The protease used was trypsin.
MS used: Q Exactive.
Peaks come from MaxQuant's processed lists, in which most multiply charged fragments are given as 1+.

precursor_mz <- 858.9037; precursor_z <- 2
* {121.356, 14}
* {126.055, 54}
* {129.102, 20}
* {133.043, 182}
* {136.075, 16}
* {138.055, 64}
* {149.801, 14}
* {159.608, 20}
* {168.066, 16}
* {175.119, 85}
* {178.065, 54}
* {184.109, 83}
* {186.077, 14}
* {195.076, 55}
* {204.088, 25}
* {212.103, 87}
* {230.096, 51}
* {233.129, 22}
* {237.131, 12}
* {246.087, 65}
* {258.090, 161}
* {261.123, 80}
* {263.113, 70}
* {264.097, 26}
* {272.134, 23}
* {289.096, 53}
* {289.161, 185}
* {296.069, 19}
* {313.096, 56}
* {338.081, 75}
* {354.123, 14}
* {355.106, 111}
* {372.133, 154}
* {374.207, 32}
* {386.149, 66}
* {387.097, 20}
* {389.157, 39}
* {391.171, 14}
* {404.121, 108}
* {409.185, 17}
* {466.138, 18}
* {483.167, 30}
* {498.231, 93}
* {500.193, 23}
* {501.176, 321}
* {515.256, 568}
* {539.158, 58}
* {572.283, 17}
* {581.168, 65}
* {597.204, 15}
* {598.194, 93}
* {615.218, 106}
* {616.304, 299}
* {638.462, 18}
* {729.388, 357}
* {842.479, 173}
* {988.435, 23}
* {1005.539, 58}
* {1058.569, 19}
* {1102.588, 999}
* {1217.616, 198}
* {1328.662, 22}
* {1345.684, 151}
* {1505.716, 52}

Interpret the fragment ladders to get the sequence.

The uncharged mass of the precursor at m/z 858.9037 (2+) is 1715.793 Da.

y series, read from the C-terminus, beginning at water plus a proton (19.018):
y1 175.119: +156.101 = R
y2 289.161: +114.042 = N
y4 515.256: +226.095 = a gap consistent with E + P
y5 616.304: +101.048 = T
y6 729.388: +113.084 = L/I
y7 842.479: +113.091 = L/I
y8 1005.539: +163.060 = Y
y9 1102.588: +97.049 = P
y10 1217.616: +115.028 = D
y11 1345.684: +128.068 = Q
y12 1505.716: +160.032 = C(+57.02)
The whole peptide (MH+) lies 211.08 above the last y ion, matching a gap consistent with N + P

The b-ion series, read from the N-terminus, with a start of 1.007 (one proton):
b2 212.103: +211.096 = a gap consistent with N + P
b3 372.133: +160.030 = C(+57.02)
b4 500.193: +128.060 = Q
b5 615.218: +115.025 = D

Partial sequence: [gap 211.096]C[Carbamidomethyl]QDPYLLT[gap 226.095]NR. Each L may be isoleucine.

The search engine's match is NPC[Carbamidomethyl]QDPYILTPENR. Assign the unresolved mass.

The gap of 211.096 is NP, calculated 211.096.
The gap of 226.095 is PE, calculated 226.095.
The peptide's calculated mass is 1715.794 Da.

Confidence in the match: very high
Peak labels: 175.119 (y1), 289.161 (y2), 515.256 (y4), 616.304 (y5), 729.388 (y6), 842.479 (y7), 1005.539 (y8), 1102.588 (y9), 1217.616 (y10), 1345.684 (y11), 1505.716 (y12), 212.103 (b2), 372.133 (b3), 500.193 (b4), 615.218 (b5), 272.134 (y2-NH3), 498.231 (y4-NH3), 195.076 (b2-NH3), 354.123 (b3-H2O), 355.106 (b3-NH3), 483.167 (b4-NH3), 597.204 (b5-H2O), 598.194 (b5-NH3), 184.109 (a2), 230.096 (PC[Carbamidomethyl]-CO internal), 233.129 (PY-CO internal), 258.090 (PC[Carbamidomethyl] internal), 261.123 (PY internal), 289.096 (C[Carbamidomethyl]Q internal), 374.207 (PYI internal), 386.149 (PC[Carbamidomethyl]Q internal), 404.121 (C[Carbamidomethyl]QD internal), 501.176 (PC[Carbamidomethyl]QD internal), 133.043 (immonium C(cam)), 136.075 (immonium Y)